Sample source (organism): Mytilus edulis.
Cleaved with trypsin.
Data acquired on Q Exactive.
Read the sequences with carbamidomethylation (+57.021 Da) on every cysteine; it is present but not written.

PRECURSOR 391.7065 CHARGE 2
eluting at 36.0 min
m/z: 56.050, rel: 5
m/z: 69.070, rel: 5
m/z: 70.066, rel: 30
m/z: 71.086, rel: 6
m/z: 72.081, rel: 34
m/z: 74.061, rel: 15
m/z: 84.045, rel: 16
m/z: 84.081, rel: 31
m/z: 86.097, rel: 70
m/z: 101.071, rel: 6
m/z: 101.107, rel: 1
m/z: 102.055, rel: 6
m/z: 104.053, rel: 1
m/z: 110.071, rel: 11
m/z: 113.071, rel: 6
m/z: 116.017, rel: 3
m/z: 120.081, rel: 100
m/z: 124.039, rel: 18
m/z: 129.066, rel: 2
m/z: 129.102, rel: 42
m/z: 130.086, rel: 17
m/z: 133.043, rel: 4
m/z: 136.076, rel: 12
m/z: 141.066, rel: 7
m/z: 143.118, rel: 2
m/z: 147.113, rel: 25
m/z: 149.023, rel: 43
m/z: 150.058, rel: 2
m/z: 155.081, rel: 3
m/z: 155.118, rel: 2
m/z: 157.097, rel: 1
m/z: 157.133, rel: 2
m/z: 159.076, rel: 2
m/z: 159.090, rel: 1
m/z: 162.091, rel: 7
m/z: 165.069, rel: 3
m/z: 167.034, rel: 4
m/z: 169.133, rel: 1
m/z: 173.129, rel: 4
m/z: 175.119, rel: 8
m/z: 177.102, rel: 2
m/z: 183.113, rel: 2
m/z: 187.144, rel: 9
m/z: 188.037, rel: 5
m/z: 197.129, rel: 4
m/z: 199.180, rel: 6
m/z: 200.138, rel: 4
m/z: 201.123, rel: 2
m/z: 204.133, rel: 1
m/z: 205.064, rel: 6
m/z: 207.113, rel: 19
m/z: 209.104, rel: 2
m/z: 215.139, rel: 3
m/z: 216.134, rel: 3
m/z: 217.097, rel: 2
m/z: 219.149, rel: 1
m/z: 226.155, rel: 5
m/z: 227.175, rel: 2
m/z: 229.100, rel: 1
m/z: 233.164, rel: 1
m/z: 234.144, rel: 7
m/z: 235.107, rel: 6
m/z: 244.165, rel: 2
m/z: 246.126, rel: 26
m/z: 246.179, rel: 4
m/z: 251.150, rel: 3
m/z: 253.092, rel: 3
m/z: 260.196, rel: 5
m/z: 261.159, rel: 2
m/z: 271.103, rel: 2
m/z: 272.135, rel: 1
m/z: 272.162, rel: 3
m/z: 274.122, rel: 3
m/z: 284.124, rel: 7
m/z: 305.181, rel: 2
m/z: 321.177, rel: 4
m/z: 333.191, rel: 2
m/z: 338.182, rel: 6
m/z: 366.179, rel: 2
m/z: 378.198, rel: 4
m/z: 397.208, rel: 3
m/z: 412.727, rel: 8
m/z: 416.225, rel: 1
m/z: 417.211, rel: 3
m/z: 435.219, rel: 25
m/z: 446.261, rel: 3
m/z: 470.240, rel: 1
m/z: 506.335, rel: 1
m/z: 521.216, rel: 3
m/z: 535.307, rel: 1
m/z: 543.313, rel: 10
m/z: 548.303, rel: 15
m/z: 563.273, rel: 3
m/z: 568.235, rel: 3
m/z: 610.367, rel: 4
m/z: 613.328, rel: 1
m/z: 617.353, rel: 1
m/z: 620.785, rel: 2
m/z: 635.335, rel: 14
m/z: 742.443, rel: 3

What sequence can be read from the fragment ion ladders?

Precursor m/z 391.7065, charge 2+, neutral mass 781.398 Da.

y series from the C-terminal end, starting value H2O + H+ (19.018):
y1 147.113: +128.095 = K
y2 234.144: +87.031 = S
y3 321.177: +87.033 = S
y4 378.198: +57.021 = G
y5 435.219: +57.021 = G
y6 548.303: +113.084 = L/I
y7 635.335: +87.032 = S
MH+ minus the last y ion: 147.07 = F

It matches FSIGGSSK, which is 781.397 Da by calculation. Caveat: nothing in these steps tells L from I.

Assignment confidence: 99%
Fragment ions: 120.081 (immonium F), 86.097 (immonium L/I), 129.102 (y(1)-H2O), 84.081 (immonium K-NH3), 147.113 (y(1)), 435.219 (y(5)), 207.113 (a(2)), 130.086 (y(1)-NH3), 548.303 (y(6)), 635.335 (y(7)), 234.144 (y(2)), 235.107 (b(2)), 378.198 (y(4)), 321.177 (y(3)), 216.134 (y(2)-H2O), 417.211 (y(5)-H2O), 217.097 (b(2)-H2O), 101.107 (immonium K)